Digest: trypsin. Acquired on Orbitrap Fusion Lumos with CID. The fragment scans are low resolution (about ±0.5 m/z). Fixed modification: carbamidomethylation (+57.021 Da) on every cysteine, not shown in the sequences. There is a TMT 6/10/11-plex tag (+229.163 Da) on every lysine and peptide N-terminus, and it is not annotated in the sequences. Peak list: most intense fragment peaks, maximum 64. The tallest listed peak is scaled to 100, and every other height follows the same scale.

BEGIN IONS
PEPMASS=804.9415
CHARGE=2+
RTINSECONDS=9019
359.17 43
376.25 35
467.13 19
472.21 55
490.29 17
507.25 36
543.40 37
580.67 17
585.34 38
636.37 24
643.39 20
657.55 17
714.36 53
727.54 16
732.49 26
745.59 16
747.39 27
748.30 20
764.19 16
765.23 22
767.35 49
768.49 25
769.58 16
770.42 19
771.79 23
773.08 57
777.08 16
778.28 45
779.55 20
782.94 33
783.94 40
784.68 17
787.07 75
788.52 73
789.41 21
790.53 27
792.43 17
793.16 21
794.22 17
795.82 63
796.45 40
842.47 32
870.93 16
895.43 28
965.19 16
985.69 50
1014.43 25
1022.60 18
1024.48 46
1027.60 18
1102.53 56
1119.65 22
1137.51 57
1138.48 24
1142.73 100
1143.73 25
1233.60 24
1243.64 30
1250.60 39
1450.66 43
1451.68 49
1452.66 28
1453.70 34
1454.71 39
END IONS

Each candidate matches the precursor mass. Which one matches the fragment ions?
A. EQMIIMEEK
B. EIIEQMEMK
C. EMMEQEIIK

Answer: B (EIIEQMEMK). b and y ions matched in the spectrum: 5 for A, 15 for B and 6 for C.

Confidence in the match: 99%
Annotated peaks:
- 795.82: precursor-H2O^2
- 1137.51: y7
- 1102.53: b7
- 472.21: b2
- 714.36: b4
- 767.35: y4
- 1024.48: y6
- 359.17: b1
- 1250.60: y8
- 585.34: b3
- 507.25: y2
- 376.25: y1
- 842.47: b5
- 895.43: y5
- 768.49: y4 13C
- 1233.60: b8
- 636.37: y3
- 1138.48: y7 13C
- 490.29: y2-NH3